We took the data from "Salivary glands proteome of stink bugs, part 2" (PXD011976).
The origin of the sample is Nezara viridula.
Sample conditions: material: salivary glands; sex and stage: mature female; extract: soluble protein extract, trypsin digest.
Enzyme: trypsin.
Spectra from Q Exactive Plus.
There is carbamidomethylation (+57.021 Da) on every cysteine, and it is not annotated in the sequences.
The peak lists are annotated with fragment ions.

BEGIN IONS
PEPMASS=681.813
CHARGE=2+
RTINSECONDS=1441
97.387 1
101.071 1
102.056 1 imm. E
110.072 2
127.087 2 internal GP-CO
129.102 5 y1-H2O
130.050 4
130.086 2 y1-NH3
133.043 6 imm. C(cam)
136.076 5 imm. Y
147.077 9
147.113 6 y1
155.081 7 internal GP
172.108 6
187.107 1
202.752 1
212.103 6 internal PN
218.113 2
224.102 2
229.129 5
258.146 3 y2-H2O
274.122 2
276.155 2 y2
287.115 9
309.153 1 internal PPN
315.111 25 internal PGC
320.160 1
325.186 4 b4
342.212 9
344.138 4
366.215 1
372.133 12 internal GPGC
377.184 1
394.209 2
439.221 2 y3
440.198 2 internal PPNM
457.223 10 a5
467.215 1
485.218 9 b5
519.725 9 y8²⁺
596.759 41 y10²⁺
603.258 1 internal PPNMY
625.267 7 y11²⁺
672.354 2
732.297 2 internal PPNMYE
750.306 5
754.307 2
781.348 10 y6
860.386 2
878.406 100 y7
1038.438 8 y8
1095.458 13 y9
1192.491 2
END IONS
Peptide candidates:
* LGPGCPPNMYEK (confidence 99%)
Modified residues: only the fixed ones | Molecular formula: C59H91N15O18S2 | Backbone bonds with an ion: 9 of 11 | From protein: Family 31 glucosidase KIAA1161 (NEZAVI_LOCUS15008, A0A9P0HS96) | Protein positions: 333-344 | Taxon: Nezara viridula